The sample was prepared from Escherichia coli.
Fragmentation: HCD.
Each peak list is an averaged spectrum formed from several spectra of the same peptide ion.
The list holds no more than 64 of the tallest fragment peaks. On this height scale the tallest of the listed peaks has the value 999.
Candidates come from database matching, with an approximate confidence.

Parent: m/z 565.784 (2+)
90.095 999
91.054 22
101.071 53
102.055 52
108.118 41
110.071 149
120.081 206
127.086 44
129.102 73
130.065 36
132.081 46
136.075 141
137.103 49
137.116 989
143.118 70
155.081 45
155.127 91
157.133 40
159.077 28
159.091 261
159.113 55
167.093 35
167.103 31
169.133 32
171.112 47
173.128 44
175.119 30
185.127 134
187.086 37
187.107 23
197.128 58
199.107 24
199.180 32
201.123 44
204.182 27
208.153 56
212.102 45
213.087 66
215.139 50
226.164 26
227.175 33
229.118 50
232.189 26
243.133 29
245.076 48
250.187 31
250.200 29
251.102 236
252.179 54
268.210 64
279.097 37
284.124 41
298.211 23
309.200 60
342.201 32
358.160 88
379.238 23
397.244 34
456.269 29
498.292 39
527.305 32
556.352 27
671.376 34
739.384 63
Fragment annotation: y1 (155.127), y2 (252.179), y3 (309.200), y4 (456.269), y5 (527.305), y7 (739.384), b2 (279.097), y1-H2O (137.116), a2 (251.102), imm(F) (120.081), imm(Y) (136.075)
Proposed peptides: {"DYLPDAFGPK(+8)": 0.99}
Modifications: a heavy SILAC label on K10 | Elemental formula: C47[13C]6H75N9[15N]2O16 | Share of listed intensity explained: 35% | Bond coverage: 7 of 9